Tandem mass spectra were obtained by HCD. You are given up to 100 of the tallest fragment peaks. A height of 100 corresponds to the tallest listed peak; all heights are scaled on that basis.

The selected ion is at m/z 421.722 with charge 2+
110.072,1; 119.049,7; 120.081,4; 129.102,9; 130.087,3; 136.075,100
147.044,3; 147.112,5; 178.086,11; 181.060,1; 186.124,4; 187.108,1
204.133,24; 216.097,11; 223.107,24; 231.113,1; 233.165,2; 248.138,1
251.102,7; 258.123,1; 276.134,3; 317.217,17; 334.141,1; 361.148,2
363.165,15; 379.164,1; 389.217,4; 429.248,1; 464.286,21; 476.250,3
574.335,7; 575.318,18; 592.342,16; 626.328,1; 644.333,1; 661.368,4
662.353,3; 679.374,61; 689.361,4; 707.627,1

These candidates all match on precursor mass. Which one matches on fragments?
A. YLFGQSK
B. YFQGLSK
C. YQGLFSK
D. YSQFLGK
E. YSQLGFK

Option: D; peptide: YSQFLGK. Matches among the b and y ions: 2 for A, 2 for B, 2 for C, 8 for D and 6 for E.

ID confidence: confident
Fragment ions:
120.081 → imm F
129.102 → y1-H2O
130.087 → y1-NH3
136.075 → imm Y
147.112 → y1
186.124 → y2-H2O
187.108 → y2-NH3
204.133 → y2
216.097 → SQ internal
223.107 → a2
248.138 → QF-CO internal
251.102 → b2
276.134 → QF internal
317.217 → y3
361.148 → b3-H2O
363.165 → SQF internal
379.164 → b3
389.217 → QFL internal
464.286 → y4
476.250 → SQFL internal
575.318 → y5-NH3
592.342 → y5
661.368 → y6-H2O
662.353 → y6-NH3
679.374 → y6